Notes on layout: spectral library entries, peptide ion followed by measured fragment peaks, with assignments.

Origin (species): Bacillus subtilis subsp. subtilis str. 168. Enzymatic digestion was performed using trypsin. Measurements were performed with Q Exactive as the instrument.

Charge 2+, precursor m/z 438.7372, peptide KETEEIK
<peaks>
Peak: 101.072 / 0.01
Peak: 102.056 / 0.03 imm. E
Peak: 110.072 / 0.03
Peak: 116.071 / 0.02
Peak: 129.066 / 0.03
Peak: 129.102 / 1.00 y(1)-H2O
Peak: 130.033 / 0.01
Peak: 130.087 / 0.12 y(1)-NH3
Peak: 139.087 / 0.01
Peak: 147.059 / 0.01
Peak: 147.113 / 0.14 y(1)
Peak: 153.066 / 0.02
Peak: 158.093 / 0.02
Peak: 171.113 / 0.03
Peak: 175.119 / 0.10
Peak: 181.062 / 0.02
Peak: 198.124 / 0.03
Peak: 199.108 / 0.02
Peak: 211.269 / 0.04
Peak: 215.140 / 0.02
Peak: 216.135 / 0.10
Peak: 240.136 / 0.03 b(2)-H2O
Peak: 243.135 / 0.03
Peak: 245.114 / 0.02
Peak: 255.098 / 0.02
Peak: 257.108 / 0.03
Peak: 258.092 / 0.03
Peak: 258.145 / 0.08 b(2)
Peak: 273.109 / 0.08
Peak: 276.156 / 0.07
Peak: 286.088 / 0.02
Peak: 290.145 / 0.02
Peak: 296.087 / 0.03
Peak: 300.155 / 0.01
Peak: 341.183 / 0.01 b(3)-H2O
Peak: 354.165 / 0.01
Peak: 359.194 / 0.02 b(3)
Peak: 361.184 / 0.07
Peak: 368.183 / 0.03
Peak: 386.193 / 0.03
Peak: 389.240 / 0.07 y(3)
Peak: 395.222 / 0.02
Peak: 400.130 / 0.01
Peak: 401.115 / 0.03
Peak: 430.185 / 0.04
Peak: 460.252 / 0.05
Peak: 488.235 / 0.01 b(4)
Peak: 497.228 / 0.01
Peak: 500.273 / 0.02 y(4)-H2O
Peak: 515.237 / 0.02
Peak: 518.283 / 0.05 y(4)
Peak: 575.279 / 0.09
Peak: 629.316 / 0.02
Peak: 643.329 / 0.06
Peak: 661.342 / 0.26
Peak: 749.330 / 0.02
Peak: 772.403 / 0.01
Peak: 876.469 / 0.05 parent
</peaks>
ID confidence: 90%

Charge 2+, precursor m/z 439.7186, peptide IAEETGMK
<peaks>
Peak: 105.813 / 0.12
Peak: 111.374 / 0.14
Peak: 129.102 / 0.68 y(1)-H2O
Peak: 147.112 / 0.42 y(1)
Peak: 157.133 / 1.00 a(2)
Peak: 175.118 / 0.18
Peak: 185.128 / 0.26 b(2)
Peak: 191.217 / 0.14
Peak: 211.455 / 0.18
Peak: 211.479 / 0.67
Peak: 211.790 / 0.14
Peak: 230.151 / 0.13
Peak: 278.151 / 0.17 y(2)
Peak: 305.017 / 0.17
Peak: 335.175 / 0.22 y(3)
Peak: 359.868 / 0.13
Peak: 436.222 / 0.40 y(4)
Peak: 623.944 / 0.14
Peak: 694.308 / 0.56 y(6)
Peak: 765.340 / 0.89 y(7)
Peak: 777.134 / 0.15
</peaks>
ID confidence: 99%